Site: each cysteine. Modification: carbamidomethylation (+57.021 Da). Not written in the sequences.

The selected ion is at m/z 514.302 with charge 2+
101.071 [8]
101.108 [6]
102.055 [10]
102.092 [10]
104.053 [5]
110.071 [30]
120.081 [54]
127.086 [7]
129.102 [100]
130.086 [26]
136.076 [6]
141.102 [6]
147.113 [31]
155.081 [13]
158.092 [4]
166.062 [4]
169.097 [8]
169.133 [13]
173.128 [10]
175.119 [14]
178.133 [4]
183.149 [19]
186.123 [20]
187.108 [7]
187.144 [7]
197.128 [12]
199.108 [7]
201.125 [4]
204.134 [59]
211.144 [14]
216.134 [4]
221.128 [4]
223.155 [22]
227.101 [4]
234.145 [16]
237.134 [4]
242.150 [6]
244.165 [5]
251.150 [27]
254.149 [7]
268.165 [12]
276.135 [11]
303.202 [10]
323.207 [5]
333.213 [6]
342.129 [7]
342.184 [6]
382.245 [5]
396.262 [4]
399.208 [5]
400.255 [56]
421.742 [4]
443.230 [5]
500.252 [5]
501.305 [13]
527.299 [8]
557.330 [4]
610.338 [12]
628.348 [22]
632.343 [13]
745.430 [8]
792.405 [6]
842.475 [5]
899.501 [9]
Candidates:
1. KGPLMTPVGK: firm, 99%
Elemental formula: C46H82N12O12S; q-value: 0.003; Protein: Probable isocitrate dehydrogenase [NAD] subunit alpha, mitochondrial (Idh3a, Q9VWH4); Species: Drosophila melanogaster; Neutral mass: 1026.589 Da; Cleavage: one end was not made by the enzyme; Order not shown by the fragments: none
Assignments: 129.102 is y1-H2O, 204.134 is y2, 400.255 is y4, 147.113 is y1, 130.086 is y1-NH3, 628.348 is b6, 186.123 is b2, 501.305 is y5, 632.343 is y6, 610.338 is b6-H2O, 268.165 is internal GPL, 303.202 is y3, 899.501 is y9, 745.430 is y7, 527.299 is b5, 169.097 is b2-NH3, 187.108 is y2-NH3, 254.149 is internal PVG, 101.108 is a1, 342.184 is internal PLM, 242.150 is y5-H2O++, 399.208 is internal GPLM, 382.245 is y4-H2O, 443.230 is internal PLMT, 842.475 is y8, 104.053 is imm M, 421.742 is y8++, 396.262 is b4

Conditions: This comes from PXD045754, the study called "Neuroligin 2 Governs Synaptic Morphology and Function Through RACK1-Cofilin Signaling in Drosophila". The sample is from Drosophila melanogaster. Sample details: extract: affinity pull-down. Cleavage enzyme: trypsin. The instrument in this experiment was Q Exactive; ions were fragmented by HCD.